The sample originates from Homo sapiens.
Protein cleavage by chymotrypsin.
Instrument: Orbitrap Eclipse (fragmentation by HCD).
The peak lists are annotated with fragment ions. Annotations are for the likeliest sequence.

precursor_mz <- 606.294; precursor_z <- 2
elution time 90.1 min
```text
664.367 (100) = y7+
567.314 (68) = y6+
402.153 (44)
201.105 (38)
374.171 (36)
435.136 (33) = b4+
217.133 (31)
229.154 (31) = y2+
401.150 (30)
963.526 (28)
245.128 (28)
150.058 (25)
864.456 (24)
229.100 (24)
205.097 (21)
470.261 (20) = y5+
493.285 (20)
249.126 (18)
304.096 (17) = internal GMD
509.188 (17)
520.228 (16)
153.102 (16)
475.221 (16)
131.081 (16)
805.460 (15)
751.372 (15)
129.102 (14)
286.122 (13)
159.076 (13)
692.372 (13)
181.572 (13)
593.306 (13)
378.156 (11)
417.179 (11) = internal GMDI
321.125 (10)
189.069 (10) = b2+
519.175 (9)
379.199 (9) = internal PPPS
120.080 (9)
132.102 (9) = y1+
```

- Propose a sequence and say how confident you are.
  MGMDIPPPSGPL
ID confidence: very strong, 99%

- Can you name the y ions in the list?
  y1, y2, y5, y6 and y7.

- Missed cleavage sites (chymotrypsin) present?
  No missed sites.